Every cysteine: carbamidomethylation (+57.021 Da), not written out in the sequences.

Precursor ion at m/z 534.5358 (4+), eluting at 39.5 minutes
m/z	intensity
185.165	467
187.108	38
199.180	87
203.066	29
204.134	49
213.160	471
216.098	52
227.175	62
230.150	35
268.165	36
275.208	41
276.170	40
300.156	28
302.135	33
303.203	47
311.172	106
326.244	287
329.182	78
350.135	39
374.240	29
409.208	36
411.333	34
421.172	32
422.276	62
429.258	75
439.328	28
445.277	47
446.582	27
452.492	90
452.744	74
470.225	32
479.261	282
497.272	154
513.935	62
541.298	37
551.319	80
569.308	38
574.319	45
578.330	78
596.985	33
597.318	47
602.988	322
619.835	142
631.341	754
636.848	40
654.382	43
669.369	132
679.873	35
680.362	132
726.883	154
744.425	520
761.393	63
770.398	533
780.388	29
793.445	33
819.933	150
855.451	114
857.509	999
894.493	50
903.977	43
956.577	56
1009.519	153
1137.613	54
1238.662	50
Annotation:
mz,ion
275.21,y2+ +KK
422.28,y3+ +F
551.32,y4+ +E
680.36,y5+ +E
793.45,y6+ +L
894.49,y7+ +T
1009.52,y8+ +D
1137.61,y9+ +K
569.31,y9++
1238.66,y10+ +T
619.84,y10++
669.37,y11++ +V
446.58,y11+++
726.88,y12++ +D
770.40,y13++ +S
513.94,y13+++
819.93,y14++ +V
855.45,y15++ +A
903.98,y16++ +P
602.99,y16+++
452.49,y16++++
216.10,b2+ +QS
329.18,b3+ +L
497.27,b5+ +PA
761.39,y13-H2O++
311.17,b3-H2O+
409.21,b4-NH3+
479.26,b5-H2O+
578.33,b6-H2O+
780.39,b8-H2O+
187.11,internal-VS
203.07,internal-SD
230.15,internal-TK
268.17,internal-PAV
276.17,internal-FK
302.14,internal-VSD
470.23,internal-PAVSD
452.74,y16++++ 13C
Interpretation: QSLPAVSDVTKDTLEEFKK (99%)
Chemical formula: C94H155N23O33; Calculated monoisotopic mass: 2134.1158 Da; Error: -0.8 ppm; Explained intensity: 45%; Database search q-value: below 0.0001; Organism: Chaetomium thermophilum; Stretches of unproven order: Q1-S2
Likely co-fragmented peptide: LVLLGEAAVGK [z=2] - y2+ 204.13, b2+ 213.16, y3+ 303.20, b3+ 326.24, y4+ 374.24, b4+ 439.33, y5+ 445.28, y6+ 574.32, y7+ 631.34, y8+ 744.43, y9+ 857.51, y10+ 956.58

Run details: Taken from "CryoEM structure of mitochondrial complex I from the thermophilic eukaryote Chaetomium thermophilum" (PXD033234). The sample under study is from Thermochaetoides thermophila. Recorded for this sample: material: purified mitochondrial complex I. The proteins had been digested by trypsin. Acquisition details: instrument Orbitrap Fusion Lumos, fragmentation HCD.